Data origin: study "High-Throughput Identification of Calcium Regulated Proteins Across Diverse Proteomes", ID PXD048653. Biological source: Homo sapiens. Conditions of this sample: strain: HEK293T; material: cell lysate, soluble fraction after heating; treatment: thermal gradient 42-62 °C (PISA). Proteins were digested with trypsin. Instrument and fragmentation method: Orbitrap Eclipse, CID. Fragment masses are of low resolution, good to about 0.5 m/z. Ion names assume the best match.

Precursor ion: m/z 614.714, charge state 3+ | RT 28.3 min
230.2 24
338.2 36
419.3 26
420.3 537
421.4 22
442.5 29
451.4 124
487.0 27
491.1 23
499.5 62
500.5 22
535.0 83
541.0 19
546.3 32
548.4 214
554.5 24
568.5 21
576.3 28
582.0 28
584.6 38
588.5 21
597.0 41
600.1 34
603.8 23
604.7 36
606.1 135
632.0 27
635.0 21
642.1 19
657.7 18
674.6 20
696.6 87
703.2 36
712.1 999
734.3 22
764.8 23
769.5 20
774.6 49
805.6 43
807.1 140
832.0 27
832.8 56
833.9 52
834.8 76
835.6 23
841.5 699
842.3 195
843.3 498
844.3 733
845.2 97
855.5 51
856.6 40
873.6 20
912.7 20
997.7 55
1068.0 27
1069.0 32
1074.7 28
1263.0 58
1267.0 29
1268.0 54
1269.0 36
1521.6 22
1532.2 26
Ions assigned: 451.4 -> y1 | 997.7 -> y3 | 535.0 -> y4++ | 584.6 -> y5++ | 635.0 -> y6++ | 712.1 -> y8++ | 420.3 -> b1 | 338.2 -> b4++ | 774.6 -> b5 | 696.6 -> b8++ | 703.2 -> y8-H2O++ | 421.4 -> b1 isotope
Candidates: {"(tmtpro)-DPGTVANK(tmtpro)K(tmtpro)": 0.99}
Mods: a TMTpro tag on the N-terminus, a TMTpro tag on K8 and a TMTpro tag on K9; Molecular formula: C63[13C]21H143N15[15N]6O23; Monoisotopic mass: 1841.1192 Da; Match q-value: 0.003; Protein match: Signal transducing adapter molecule 1 (STAM, Q92783); Location: 163-171; Protein's organism: Homo sapiens; Observed mass: 1841.120 Da